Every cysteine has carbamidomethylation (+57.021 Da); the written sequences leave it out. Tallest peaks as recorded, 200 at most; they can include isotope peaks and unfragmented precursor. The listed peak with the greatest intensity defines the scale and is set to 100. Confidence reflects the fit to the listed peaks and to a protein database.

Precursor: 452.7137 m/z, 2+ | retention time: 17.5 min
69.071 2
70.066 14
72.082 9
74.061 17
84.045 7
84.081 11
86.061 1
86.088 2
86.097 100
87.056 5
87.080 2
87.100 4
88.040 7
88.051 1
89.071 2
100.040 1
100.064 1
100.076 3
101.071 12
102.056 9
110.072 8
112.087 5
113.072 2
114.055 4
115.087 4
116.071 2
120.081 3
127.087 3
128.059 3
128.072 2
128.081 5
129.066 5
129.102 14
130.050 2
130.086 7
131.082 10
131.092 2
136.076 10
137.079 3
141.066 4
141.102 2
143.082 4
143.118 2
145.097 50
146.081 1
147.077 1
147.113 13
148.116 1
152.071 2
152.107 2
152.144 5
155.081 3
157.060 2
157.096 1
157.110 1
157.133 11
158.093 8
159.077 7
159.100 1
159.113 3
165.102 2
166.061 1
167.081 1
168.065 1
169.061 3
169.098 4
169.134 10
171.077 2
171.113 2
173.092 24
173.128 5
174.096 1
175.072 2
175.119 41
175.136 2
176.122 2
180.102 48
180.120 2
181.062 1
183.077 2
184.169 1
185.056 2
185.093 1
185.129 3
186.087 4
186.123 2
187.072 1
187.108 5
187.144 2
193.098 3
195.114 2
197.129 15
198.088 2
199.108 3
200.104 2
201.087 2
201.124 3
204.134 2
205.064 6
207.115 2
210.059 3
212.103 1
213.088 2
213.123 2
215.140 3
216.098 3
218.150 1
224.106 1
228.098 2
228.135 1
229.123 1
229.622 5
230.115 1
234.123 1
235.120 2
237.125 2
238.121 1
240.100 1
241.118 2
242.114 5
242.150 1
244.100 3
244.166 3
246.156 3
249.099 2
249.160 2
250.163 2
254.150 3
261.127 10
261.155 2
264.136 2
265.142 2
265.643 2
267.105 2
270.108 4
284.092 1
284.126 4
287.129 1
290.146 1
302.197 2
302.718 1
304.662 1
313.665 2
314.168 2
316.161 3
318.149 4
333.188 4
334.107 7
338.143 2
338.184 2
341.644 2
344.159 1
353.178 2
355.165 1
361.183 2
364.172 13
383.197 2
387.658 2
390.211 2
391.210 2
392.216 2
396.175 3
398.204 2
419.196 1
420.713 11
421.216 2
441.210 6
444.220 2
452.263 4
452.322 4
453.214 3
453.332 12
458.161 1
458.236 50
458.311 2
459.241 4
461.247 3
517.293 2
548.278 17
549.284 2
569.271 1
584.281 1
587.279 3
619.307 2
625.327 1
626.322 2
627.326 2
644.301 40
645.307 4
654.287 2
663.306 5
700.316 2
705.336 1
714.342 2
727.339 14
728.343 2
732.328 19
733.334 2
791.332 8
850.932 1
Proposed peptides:
- IM[+15.9949]GEPADR (confidence 0.99)
Elemental formula: C36H61N11O14S; Monoisotopic mass: 903.4120 Da; Matched intensity: 39%; Source protein: Neprilysin (nep-22, Q22763); Residues: 555-562; Protein's organism: Caenorhabditis elegans; Precursor neutral mass: 903.413 Da; Order not fixed by the main ion series: none
Interpreted peaks:
70.07: Imm-P
84.05: Imm-E-H2O
86.10: Imm-L/I
87.10: Imm-L/I isotope
88.04: Imm-D
102.06: Imm-E
112.09: Imm-R-NH3
157.11: y1-H2O
158.09: y1-NH3
175.12: y1
176.12: y1 isotope
197.13: b2-CH4SO
229.62: y4 2+
254.15: b3-CH4SO
261.13: b2
284.13: int. GEP
290.15: y2
318.15: b3
334.11: int. M[+15.9949]GE
344.16: y3-NH3
361.18: y3
364.17: y7-CH4SO 2+
387.66: y7-NH3 2+
396.18: y7 2+
420.71: p-CH4SO 2+
421.22: p-CH4SO 2+ isotope
441.21: y4-NH3
458.24: y4
459.24: y4 isotope
569.27: y5-H2O
587.28: y5
644.30: y6
645.31: y6 isotope
727.34: y7-CH4SO
728.34: y7-CH4SO isotope
791.33: y7

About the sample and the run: Species listed for the study: Caenorhabditis elegans and Homo sapiens. Proteolytic enzyme: trypsin. MS/MS on Q Exactive HF, fragmentation by HCD.